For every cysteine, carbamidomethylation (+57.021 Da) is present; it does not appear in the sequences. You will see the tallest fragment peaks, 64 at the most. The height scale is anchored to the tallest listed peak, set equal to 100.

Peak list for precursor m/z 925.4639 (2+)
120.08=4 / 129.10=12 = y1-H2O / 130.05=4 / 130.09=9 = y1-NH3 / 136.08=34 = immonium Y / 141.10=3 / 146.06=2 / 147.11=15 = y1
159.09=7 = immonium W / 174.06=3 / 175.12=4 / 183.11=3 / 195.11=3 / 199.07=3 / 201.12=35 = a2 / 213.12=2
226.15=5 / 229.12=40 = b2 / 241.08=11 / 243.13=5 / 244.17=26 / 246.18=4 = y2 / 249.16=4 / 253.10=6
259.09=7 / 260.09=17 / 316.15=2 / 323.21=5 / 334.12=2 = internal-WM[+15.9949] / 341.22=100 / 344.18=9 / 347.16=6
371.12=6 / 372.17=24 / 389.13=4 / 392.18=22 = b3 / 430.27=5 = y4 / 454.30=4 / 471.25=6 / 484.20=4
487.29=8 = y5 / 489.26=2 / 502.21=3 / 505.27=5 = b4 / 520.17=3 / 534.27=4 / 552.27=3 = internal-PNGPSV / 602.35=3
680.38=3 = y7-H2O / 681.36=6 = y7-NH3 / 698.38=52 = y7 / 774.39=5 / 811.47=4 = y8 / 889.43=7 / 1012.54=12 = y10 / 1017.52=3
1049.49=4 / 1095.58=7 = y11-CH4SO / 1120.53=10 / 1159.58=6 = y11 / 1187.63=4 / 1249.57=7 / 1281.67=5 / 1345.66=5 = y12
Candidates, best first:
1) DLYLWM[+15.9949]SNIPNGPSVK: very strong
Modified residues: oxidation on M6
Formula: C84H128N20O25S
Calculated mass: 1848.9080 Da
Explained intensity: 46%
Bonds covered: 11 of 15

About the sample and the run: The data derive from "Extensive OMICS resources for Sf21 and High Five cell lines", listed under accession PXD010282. Species listed for the study: Spodoptera frugiperda and Trichoplusia ni. Experimental condition: strain: Sf21; material: cells; extract: tryptic peptides, high pH reversed-phase prefractionated; method: MaxQuant Andromeda peak list, HCD FTMS. Protein cleavage by trypsin. Fragment peaks have been charge-reduced to 1+ wherever their charge could be determined.